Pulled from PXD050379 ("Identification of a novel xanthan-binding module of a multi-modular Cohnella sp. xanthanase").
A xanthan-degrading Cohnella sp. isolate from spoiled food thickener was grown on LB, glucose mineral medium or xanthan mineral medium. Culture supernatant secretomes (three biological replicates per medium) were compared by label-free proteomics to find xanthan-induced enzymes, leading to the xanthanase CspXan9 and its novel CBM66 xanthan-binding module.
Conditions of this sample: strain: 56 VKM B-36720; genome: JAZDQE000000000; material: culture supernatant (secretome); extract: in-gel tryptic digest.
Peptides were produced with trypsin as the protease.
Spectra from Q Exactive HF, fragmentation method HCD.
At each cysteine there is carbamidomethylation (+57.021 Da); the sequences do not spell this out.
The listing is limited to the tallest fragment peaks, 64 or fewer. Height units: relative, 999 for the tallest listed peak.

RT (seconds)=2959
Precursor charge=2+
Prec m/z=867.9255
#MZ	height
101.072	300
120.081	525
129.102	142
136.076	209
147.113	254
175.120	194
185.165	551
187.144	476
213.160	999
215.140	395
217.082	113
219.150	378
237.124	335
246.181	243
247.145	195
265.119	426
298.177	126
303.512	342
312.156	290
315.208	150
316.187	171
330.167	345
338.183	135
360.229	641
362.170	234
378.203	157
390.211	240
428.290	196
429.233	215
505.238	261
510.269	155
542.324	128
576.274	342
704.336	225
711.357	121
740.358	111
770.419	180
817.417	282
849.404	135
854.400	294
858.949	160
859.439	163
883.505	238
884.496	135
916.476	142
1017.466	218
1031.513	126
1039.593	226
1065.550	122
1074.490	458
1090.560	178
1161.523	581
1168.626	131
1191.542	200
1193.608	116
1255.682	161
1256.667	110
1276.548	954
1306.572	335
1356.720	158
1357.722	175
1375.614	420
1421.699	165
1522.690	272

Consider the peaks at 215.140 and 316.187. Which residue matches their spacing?
The distance between the peaks is 101.047, which fits the residue mass of threonine (T), 101.048.

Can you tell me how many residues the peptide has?
Peptide length = 16 residues.

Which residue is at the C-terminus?
R = arginine.

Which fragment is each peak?
y1 = 175.120, y4 = 390.211, y5 = 505.238, y6 = 576.274, y8 = 817.417, y9 = 916.476, y11 = 1191.542, y12 = 1306.572, b2 = 215.140, b3 = 316.187, b6 = 704.336, b9 = 1031.513, b3-H2O = 298.177, a2 = 187.144, internal TLD-H2O = 312.156, internal TLD = 330.167, immonium Q = 101.072

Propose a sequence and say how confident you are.
TITLDCDVLQADGGTR
Reliability: confident, 99%

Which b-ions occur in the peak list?
b2, b3, b6 and b9.

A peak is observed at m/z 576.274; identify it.
mz=576.274; ion=y6; description=the last 6 residues (ADGGTR), charge 1+

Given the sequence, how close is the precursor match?
Calculated m/z 867.9200 implies an error of +6.4 ppm.

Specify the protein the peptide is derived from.
Ribonuclease PH (rph, A0A3D9KNG5, Cohnella phaseoli), residues 111 to 126; it is shared, with other genes numbering 1.